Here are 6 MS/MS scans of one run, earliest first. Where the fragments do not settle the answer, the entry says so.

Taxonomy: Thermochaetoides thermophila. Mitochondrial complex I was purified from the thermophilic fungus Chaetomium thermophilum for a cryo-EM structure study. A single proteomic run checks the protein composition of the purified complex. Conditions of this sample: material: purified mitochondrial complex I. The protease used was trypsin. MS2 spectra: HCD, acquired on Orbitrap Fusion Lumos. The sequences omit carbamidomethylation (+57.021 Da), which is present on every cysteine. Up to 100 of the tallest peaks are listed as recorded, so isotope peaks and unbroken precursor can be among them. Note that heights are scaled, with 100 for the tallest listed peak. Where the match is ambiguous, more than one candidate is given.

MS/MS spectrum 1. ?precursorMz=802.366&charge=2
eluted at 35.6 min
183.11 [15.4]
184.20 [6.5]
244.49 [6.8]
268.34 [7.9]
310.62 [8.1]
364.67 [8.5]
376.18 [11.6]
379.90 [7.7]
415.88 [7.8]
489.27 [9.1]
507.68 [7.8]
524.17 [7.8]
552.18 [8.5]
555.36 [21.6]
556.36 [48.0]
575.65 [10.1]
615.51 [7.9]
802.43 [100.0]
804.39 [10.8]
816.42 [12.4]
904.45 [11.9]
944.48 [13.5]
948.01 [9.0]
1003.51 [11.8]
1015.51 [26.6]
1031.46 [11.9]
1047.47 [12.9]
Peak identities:
| m/z | ion |
|---|---|
| 376.18 | y3 +NDK |
| 489.27 | y4 +I |
| 804.39 | y6 +EW |
| 1047.47 | y8 +NE |
Top hit: LNDDVNEEWINDK (confidence 90%)
Calculated monoisotopic mass: 1602.7162 Da
Explained intensity: 11%
Measured neutral mass: 1602.717 Da

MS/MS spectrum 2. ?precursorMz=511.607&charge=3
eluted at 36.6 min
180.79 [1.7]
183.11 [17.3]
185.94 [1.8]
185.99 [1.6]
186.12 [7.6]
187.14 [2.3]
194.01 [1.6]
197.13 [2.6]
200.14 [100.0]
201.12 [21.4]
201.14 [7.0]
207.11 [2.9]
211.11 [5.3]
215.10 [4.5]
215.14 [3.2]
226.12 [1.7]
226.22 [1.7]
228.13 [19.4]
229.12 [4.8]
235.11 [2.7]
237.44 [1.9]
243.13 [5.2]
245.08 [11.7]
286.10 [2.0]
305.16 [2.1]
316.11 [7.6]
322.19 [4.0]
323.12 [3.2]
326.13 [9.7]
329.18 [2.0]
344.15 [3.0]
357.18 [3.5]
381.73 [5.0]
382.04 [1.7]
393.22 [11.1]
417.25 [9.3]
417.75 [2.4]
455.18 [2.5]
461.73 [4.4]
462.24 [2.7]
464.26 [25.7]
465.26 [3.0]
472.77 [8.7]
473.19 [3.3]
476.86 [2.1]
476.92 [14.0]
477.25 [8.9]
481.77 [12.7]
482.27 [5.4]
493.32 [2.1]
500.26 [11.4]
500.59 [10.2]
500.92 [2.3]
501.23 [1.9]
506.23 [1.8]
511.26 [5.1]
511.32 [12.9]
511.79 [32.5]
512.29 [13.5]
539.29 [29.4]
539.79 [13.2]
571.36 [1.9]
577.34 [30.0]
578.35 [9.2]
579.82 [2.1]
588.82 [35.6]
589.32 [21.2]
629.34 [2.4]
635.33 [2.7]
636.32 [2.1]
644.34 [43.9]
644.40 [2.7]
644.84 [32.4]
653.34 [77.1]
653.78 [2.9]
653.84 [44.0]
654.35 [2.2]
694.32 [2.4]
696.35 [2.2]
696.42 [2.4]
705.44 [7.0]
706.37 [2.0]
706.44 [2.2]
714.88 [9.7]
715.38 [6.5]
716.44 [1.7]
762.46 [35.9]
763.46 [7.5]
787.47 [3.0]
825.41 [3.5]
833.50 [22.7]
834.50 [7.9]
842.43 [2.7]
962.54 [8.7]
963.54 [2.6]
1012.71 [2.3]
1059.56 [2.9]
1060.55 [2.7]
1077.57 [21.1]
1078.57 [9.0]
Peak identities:
| m/z | ion |
|---|---|
| 322.19 | y2 +FR |
| 393.22 | y3 +A |
| 464.26 | y4 +A |
| 577.34 | y5 +L |
| 705.44 | y6 +K |
| 762.46 | y7 +G |
| 381.73 | y7++ |
| 833.50 | y8 +A |
| 417.25 | y8++ |
| 962.54 | y9 +E |
| 481.77 | y9++ |
| 1077.57 | y10 +D |
| 539.29 | y10++ |
| 588.82 | y11++ +V |
| 653.34 | y12++ +E |
| 228.13 | b2 +NI |
| 357.18 | b3 +E |
| 305.16 | y2-NH3 |
| 472.77 | y9-H2O++ |
| 1059.56 | y10-H2O |
| 579.82 | y11-H2O++ |
| 644.34 | y12-H2O++ |
| 211.11 | b2-NH3 |
| 200.14 | a2 |
| 186.12 | GK internal |
| 201.12 | EV-CO internal |
| 215.10 | VD internal |
| 215.14 | IE-CO internal |
| 229.12 | EV internal |
| 243.13 | IE internal |
| 245.08 | DE internal |
| 316.11 | DEA internal |
| 326.13 | EVD-H2O internal |
| 344.15 | EVD internal |
| 473.19 | EVDE internal |
| 201.14 | a2 isotope |
| 417.75 | y8++ isotope |
| 465.26 | y4 isotope |
| 482.27 | y9++ isotope |
| 539.79 | y10++ isotope |
| 578.35 | y5 isotope |
| 589.32 | y11++ isotope |
| 644.84 | y12-H2O++ isotope |
| 653.84 | y12++ isotope |
| 654.35 | y12++ 2nd isotope |
| 706.44 | y6 isotope |
| 763.46 | y7 isotope |
| 834.50 | y8 isotope |
| 963.54 | y9 isotope |
| 1078.57 | y10 isotope |
Top hit: NIEVDEAGKLAAFR (confidence 99%)
Calculated monoisotopic mass: 1531.7995 Da
Explained intensity: 77%
Measured neutral mass: 1531.799 Da

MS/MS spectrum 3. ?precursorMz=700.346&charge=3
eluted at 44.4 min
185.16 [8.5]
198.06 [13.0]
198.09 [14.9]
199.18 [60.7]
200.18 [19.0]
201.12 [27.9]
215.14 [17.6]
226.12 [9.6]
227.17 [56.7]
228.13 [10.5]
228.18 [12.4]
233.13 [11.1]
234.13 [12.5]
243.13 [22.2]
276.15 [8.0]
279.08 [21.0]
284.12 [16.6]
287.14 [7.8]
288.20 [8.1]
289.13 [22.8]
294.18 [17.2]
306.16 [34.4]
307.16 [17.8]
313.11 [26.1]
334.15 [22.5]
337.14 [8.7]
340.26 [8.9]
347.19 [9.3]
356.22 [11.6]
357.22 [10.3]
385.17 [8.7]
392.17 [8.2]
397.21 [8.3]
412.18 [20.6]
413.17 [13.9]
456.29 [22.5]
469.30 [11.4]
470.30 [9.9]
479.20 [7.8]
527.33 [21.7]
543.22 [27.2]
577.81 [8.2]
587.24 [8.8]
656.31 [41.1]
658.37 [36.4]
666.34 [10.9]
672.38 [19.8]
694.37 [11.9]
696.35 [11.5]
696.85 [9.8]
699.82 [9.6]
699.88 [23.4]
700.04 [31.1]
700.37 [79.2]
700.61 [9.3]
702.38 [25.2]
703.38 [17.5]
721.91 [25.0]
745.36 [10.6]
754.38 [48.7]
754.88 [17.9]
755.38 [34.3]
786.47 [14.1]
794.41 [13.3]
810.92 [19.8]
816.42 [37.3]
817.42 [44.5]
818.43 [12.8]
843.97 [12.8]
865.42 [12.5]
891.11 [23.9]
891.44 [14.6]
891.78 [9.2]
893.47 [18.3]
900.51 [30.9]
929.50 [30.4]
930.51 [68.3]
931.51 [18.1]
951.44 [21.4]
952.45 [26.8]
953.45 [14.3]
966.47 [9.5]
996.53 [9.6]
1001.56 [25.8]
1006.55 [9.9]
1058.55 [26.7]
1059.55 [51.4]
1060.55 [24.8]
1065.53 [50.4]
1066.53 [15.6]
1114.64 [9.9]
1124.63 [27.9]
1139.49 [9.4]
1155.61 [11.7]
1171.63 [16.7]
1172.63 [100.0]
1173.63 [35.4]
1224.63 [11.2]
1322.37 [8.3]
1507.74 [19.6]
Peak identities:
| m/z | ion |
|---|---|
| 294.18 | y2 +FK |
| 666.34 | y5 +DKE |
| 794.41 | y6 +Q |
| 893.47 | y7 +V |
| 1006.55 | y8 +L |
| 1224.63 | y10 +MS |
| 1507.74 | y13 +PAD |
| 754.38 | y13++ |
| 810.92 | y14++ +L |
| 201.12 | b2 +SL |
| 479.20 | b4 +MM(ox) |
| 754.88 | y13++ isotope |
Top hit: SLMM(ox)LPADMSLVQDKEFK (confidence 60%); or SLM(ox)MLPADMSLVQDKEFK (confidence 30%)
The site of the modification is ambiguous.
Measured neutral mass: 2098.016 Da
Likely also present: LILELNGEEIVR (2+, m/z 699.40): b2 227.17, b3 340.26, b4 469.30, y6 702.38, y7 816.42, y8 929.50, y9 1058.55, y10 1171.63

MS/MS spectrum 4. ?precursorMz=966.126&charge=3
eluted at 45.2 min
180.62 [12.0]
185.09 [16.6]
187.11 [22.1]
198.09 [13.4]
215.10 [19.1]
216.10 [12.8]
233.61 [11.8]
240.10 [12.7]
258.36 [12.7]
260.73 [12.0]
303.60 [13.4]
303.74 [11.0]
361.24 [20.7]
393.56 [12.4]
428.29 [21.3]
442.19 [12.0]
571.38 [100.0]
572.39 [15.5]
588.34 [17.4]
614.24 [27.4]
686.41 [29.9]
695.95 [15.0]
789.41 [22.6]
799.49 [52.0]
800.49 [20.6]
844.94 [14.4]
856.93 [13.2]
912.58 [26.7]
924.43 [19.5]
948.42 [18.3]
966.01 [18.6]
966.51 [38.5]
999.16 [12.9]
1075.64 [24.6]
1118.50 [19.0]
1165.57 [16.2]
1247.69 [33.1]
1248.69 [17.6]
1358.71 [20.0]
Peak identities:
| m/z | ion |
|---|---|
| 361.24 | y3 +TLK |
| 571.38 | y5 +PI |
| 686.41 | y6 +D |
| 799.49 | y7 +I |
| 912.58 | y8 +I |
| 1075.64 | y9 +Y |
| 1247.69 | y11 +GD |
| 844.94 | y15++ |
| 215.10 | b2 +DV |
| 1358.71 | y12-NH3 |
| 187.11 | a2 |
| 185.09 | PS internal |
| 198.09 | SQ-H2O internal |
| 216.10 | SQ internal |
| 442.19 | QPSE internal |
| 614.24 | PSEQGD internal |
| 572.39 | y5 isotope |
| 800.49 | y7 isotope |
| 1248.69 | y11 isotope |
Top hit: DVSQGSASSSSSQPSEQGDYIIDPITLK (confidence 90%)
Calculated monoisotopic mass: 2895.3622 Da
Explained intensity: 60%
Measured neutral mass: 2895.356 Da

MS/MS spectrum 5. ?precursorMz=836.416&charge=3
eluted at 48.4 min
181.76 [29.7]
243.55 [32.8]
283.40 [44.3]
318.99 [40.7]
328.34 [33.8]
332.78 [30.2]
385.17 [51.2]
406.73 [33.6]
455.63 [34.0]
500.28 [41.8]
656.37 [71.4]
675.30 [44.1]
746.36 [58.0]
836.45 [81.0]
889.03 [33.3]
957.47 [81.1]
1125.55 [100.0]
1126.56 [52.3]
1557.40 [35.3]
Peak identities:
| m/z | ion |
|---|---|
| 500.28 | y4 |
| 656.37 | y6 +GV |
| 957.47 | y9 +GED |
| 1125.55 | y11 +PA |
| 675.30 | b6 |
| 746.36 | y15-H2O++ |
| 385.17 | PGET internal |
| 1126.56 | y11 isotope |
Top hit: LDVMTDLPIPGETPAGEDGVPEVR (confidence 60%)
Measured neutral mass: 2506.226 Da

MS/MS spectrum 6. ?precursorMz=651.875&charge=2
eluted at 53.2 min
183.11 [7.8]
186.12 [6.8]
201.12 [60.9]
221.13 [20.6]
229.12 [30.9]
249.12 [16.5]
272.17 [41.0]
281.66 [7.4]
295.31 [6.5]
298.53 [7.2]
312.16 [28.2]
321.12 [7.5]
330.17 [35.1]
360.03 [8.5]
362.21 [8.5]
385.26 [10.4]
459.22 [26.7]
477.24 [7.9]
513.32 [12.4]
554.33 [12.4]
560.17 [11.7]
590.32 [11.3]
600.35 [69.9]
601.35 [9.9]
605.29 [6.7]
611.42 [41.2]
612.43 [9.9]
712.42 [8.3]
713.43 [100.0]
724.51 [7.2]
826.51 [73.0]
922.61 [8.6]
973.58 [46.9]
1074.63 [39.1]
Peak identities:
| m/z | ion |
|---|---|
| 272.17 | y2 +PR |
| 385.26 | y3 +I |
| 513.32 | y4 +Q |
| 600.35 | y5 +S |
| 713.43 | y6 +L |
| 826.51 | y7 +L |
| 973.58 | y8 +F |
| 1074.63 | y9 +T |
| 229.12 | b2 +DI |
| 330.17 | b3 +T |
| 477.24 | b4 +F |
| 590.32 | b5 +L |
| 312.16 | b3-H2O |
| 459.22 | b4-H2O |
| 201.12 | a2 |
| 221.13 | TF-CO internal |
| 249.12 | TF internal |
| 362.21 | ITF internal |
| 601.35 | y5 isotope |
Top hit: DITFLLSQIPR (confidence 99%)
Calculated monoisotopic mass: 1301.7343 Da
Explained intensity: 80%
Measured neutral mass: 1301.735 Da